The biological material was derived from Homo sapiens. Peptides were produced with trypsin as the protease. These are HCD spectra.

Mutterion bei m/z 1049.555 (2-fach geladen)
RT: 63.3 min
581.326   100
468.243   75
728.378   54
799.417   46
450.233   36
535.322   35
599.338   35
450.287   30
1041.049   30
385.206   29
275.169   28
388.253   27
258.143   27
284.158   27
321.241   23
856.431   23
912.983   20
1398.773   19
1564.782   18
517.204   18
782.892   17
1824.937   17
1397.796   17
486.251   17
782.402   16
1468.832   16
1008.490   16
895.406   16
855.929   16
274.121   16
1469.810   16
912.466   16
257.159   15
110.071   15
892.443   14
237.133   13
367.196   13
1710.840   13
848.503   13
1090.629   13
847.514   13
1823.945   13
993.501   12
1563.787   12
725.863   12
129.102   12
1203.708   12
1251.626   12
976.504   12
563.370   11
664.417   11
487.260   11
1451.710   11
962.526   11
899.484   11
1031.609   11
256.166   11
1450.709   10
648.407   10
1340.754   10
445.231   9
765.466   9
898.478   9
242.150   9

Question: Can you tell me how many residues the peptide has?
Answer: Peptide length = 18 residues.

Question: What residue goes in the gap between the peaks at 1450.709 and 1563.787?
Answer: The spacing comes out at 113.078. That corresponds to leucine or isoleucine (L/I), residue mass 113.084.

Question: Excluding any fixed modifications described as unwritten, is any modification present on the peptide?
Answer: Yes, carbamidomethylation on C2.

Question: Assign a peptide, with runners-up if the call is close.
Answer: LC(+57.02)ENIAGHLKDAQIFIQK 99%

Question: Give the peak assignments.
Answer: 110.071 imm. H; 129.102 y1-H2O; 242.150 internal IAG; 257.159 y2-H2O; 258.143 y2-NH3; 274.121 b2; 275.169 y2; 388.253 y3; 517.204 b4; 535.322 y4; 648.407 y5; 725.863 b13++; 782.402 b14++; 847.514 y7; 855.929 b15++; 856.431 b15++ isotope; 895.406 b8; 912.466 b16++; 962.526 y8; 976.504 b17++; 1008.490 b9; 1041.049 precursor-NH3++; 1090.629 y9; 1203.708 y10; 1251.626 b11; 1340.754 y11; 1397.796 y12; 1450.709 b13; 1451.710 b13 isotope; 1468.832 y13; 1563.787 b14; 1564.782 b14 isotope; 1710.840 b15; 1823.945 b16; 1824.937 b16 isotope